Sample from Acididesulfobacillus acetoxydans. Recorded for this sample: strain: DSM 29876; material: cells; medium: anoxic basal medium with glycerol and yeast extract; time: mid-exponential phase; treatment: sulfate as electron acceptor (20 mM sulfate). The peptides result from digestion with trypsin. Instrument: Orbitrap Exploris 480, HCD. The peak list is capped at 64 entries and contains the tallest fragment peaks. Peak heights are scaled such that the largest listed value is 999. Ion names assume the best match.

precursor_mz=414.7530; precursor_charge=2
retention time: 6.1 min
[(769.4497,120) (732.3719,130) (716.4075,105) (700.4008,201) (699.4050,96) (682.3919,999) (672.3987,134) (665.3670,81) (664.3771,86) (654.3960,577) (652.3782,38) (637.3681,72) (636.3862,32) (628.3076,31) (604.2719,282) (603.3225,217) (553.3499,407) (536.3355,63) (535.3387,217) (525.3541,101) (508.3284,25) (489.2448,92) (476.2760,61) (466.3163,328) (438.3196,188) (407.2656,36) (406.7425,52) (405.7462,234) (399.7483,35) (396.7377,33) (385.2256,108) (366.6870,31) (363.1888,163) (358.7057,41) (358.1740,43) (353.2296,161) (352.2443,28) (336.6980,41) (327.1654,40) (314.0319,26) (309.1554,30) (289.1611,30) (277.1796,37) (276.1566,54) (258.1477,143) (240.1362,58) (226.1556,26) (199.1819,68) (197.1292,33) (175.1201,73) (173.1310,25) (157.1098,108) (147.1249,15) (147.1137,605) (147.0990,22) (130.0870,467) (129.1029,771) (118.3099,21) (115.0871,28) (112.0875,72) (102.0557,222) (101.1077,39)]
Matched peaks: y1 +K 147.1137 | y2 +E 276.1566 | y3 +S 363.1888 | y4 +I 476.2760 | y6 +PV 672.3987 | y6²⁺ 336.6980 | b3 +RPV 353.2296 | b4 +I 466.3163 | b5 +S 553.3499 | b5²⁺ 277.1796 | b6 +E 682.3919 | y1-H2O 129.1029 | y1-NH3 130.0870 | y2-H2O 258.1477 | b5-H2O 535.3387 | b6-H2O 664.3771 | b6-NH3 665.3670 | a4 438.3196 | a5 525.3541 | a6 654.3960 | p-H2O²⁺ 405.7462 | int(PV) 197.1292 | Imm-K 101.1077 | Imm-E 102.0557 | Imm-R-NH3 112.0875
Leading candidate: RPVISEK [secure]
PTMs: none | Molecular formula: C36H65N11O11 | Theoretical neutral mass: 827.4865 Da | Matched intensity: 72% | Bonds covered: 5 of 6 | Protein's organism: Acididesulfobacillus acetoxydans